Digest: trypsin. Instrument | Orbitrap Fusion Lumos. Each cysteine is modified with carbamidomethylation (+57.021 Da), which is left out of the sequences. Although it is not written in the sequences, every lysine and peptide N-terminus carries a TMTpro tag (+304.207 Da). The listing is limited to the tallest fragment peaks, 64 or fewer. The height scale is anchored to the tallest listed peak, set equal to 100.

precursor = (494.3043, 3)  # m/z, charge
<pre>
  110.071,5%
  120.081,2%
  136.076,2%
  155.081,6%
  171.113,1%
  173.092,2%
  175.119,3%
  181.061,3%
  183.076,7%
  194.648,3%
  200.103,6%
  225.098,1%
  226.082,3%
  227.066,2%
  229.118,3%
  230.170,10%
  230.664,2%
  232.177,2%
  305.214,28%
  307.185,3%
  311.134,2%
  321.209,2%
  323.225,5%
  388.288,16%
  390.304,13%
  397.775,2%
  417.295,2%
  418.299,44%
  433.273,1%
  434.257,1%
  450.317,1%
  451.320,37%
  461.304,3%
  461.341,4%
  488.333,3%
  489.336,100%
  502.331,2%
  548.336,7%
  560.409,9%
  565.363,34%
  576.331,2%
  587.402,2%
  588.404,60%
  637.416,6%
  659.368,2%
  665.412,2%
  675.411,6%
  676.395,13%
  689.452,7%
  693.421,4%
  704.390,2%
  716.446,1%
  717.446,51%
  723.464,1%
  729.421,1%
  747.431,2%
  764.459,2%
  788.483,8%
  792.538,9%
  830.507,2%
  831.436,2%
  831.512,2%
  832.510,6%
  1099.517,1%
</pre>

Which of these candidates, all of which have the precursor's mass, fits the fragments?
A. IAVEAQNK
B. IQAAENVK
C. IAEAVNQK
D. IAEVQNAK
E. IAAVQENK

Answer: A
How many b and y ions match? 9 for A, 2 for B, 5 for C, 5 for D and 4 for E.

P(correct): 0.99
Peak identities: internal AV at 171.113, internal AQ at 200.103, internal VE at 229.118, tag ion at 305.214, a1 at 390.304, b1 at 418.299, y1 at 451.320, a2 at 461.341, b2 at 489.336, y2-NH3 at 548.336, a3 at 560.409, y2 at 565.363, b3 at 588.404, y3-H2O at 675.411, y3-NH3 at 676.395, a4 at 689.452, y3 at 693.421, b4 at 717.446, y4-NH3 at 747.431, y4 at 764.459, b5 at 788.483